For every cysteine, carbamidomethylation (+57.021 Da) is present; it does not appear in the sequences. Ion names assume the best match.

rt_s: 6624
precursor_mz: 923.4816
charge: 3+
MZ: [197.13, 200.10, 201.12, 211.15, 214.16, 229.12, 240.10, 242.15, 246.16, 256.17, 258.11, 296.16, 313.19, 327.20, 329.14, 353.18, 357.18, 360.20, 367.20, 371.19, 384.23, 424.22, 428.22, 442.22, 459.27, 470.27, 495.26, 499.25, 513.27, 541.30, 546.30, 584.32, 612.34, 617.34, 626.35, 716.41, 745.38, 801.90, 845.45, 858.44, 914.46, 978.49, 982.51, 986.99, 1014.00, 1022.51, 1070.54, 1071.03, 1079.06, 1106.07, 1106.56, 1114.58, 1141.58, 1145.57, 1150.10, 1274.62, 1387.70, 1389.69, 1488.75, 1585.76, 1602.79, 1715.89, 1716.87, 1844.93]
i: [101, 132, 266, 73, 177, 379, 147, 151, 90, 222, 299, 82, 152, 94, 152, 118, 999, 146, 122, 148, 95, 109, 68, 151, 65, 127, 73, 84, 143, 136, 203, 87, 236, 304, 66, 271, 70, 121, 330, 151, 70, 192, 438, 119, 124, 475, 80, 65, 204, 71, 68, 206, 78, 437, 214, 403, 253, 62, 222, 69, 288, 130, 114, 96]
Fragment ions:
y2 +AR 246.16
y3 +N 360.20
y4 +V 459.27
y5 +S 546.30
y6 +A 617.34
y7 +V 716.41
y8 +E 845.45
y9 +H 982.51
y10 +Y 1145.57
y11 +E 1274.62
y12 +L 1387.70
y13 +T 1488.75
y14 +N 1602.79
y14 2+ 801.90
y15 +L 1715.89
y15 2+ 858.44
y16 +E 1844.93
y17 2+ +Q 986.99
y18 2+ +A 1022.51
y19 2+ +I 1079.06
y20 2+ +A 1114.58
y21 2+ +A 1150.10
b2 +VE 229.12
b3 +Q 357.18
b4 +I 470.27
b5 +A 541.30
b6 +A 612.34
y14-NH3 1585.76
y16-NH3 2+ 914.46
y17-NH3 2+ 978.49
y18-NH3 2+ 1014.00
y19-NH3 2+ 1070.54
y21-NH3 2+ 1141.58
a2 201.12
internal AQ 200.10
internal QI-CO 214.16
internal EQ-H2O 240.10
internal QI 242.15
internal IAA 256.17
internal EQ 258.11
internal QIA 313.19
internal AAIA 327.20
internal EQI-H2O 353.18
internal EQI 371.19
internal QIAA 384.23
Proposed sequence: VEQIAAIAQELNTLEYHEVASVNAR (confident, 99%)
Modifications: none | Molecular formula: C120H194N34O41 | Explained intensity: 85% | Backbone bonds with an ion: 22 of 24 | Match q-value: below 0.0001 | Precursor neutral mass: 2767.423 Da | Order taken from the database: V1-E2, A24-R25

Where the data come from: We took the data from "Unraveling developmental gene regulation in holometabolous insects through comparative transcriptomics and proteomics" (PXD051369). Source species: Bombyx mori. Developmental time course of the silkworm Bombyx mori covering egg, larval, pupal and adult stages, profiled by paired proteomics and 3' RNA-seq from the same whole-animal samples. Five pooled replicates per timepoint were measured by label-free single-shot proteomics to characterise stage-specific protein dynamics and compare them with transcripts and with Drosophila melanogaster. The sample: material: whole animal; time: pupa, day 3 post-pupation; stage: pupa. The protein sample was treated with trypsin for digestion. Note that the data were acquired on Orbitrap Exploris 480 with HCD fragmentation.